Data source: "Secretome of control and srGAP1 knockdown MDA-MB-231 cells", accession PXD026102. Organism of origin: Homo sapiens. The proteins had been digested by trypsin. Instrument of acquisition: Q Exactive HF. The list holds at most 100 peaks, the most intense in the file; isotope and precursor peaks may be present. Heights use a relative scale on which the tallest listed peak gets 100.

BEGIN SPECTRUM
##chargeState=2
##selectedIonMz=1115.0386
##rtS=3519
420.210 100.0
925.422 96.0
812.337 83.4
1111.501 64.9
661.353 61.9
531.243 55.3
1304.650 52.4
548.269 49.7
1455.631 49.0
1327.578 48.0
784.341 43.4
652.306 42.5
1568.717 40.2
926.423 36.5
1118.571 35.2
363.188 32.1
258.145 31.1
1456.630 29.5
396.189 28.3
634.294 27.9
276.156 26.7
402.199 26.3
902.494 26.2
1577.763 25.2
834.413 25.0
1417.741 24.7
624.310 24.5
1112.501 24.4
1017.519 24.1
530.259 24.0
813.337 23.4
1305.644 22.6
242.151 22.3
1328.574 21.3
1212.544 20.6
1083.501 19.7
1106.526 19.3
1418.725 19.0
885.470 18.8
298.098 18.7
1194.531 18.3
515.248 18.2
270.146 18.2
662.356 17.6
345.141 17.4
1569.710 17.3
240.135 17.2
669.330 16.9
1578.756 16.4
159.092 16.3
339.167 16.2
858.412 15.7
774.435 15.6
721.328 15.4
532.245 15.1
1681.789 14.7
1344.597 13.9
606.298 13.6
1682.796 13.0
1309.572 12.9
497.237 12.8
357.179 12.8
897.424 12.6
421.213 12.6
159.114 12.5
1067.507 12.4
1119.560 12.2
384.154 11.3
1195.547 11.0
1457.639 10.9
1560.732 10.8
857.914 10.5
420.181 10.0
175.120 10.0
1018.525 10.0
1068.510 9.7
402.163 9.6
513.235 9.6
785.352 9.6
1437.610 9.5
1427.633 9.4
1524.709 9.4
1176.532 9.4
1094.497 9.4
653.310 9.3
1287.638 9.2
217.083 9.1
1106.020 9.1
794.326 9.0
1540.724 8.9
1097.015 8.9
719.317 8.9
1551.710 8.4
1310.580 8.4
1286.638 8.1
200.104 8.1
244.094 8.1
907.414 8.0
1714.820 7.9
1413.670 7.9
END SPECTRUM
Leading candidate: [+27.9949]-LQSGTHC[+57.0215]LWTDQLLQGSEK
Confidence in the match: 85%
Mass error: +4.2 ppm
Share of listed intensity explained: 87%
Cleavages seen: 15 of 18
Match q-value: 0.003
From protein: Metalloproteinase inhibitor 1 (TIMP1, P01033)
Location: 162-180
Taxon: Homo sapiens
Observed mass: 2228.063 Da
Order taken from the database: L1-Q2, G4-T5, E18-K19
Interpreted peaks:
W immonium	159.09
int TD	217.08
a2	242.15
int DQ	244.09
y2-H2O	258.15
b2	270.15
y2	276.16
int HC[+57.0215]	298.10
b3-H2O	339.17
int TDQ	345.14
b3	357.18
y3	363.19
b4-H2O	396.19
int QGSE	402.16
y4-H2O	402.20
y4	420.21
y4 13C	421.21
b5-H2O	497.24
b5	515.25
y5-H2O	530.26
y5-NH3	531.24
y5-NH3 13C	532.25
y5	548.27
a6	624.31
b6-H2O	634.29
b6	652.31
b6 13C	653.31
y6	661.35
y6 13C	662.36
b12-H2O^2+	719.32
y7	774.44
a7	784.34
b7-H2O	794.33
b7	812.34
b7 13C	813.34
y14^2+	857.91
y14^2+ 13C	858.41
y8-NH3	885.47
a8	897.42
y8	902.49
b8-H2O	907.41
b8	925.42
b8 13C	926.42
y9	1017.52
y9 13C	1018.53
a9	1083.50
precursor-H2O^2+	1106.02
precursor-NH3^2+	1106.53
b9	1111.50
b9 13C	1112.50
y10	1118.57
b10-H2O	1194.53
b10	1212.54
y11-H2O	1286.64
y11-H2O 13C	1287.64
y11	1304.65
y11 13C	1305.64
b11-H2O	1309.57
b11-H2O 13C	1310.58
b11	1327.58
b11 13C	1328.57
y12	1417.74
a12	1427.63
b12-H2O	1437.61
b12	1455.63
b12 13C	1456.63
b12 13C2	1457.64
a13	1540.72
y13-NH3	1560.73
b13	1568.72
b13 13C	1569.71
y13	1577.76
y13 13C	1578.76
b14	1681.79
b14 13C	1682.80
y14	1714.82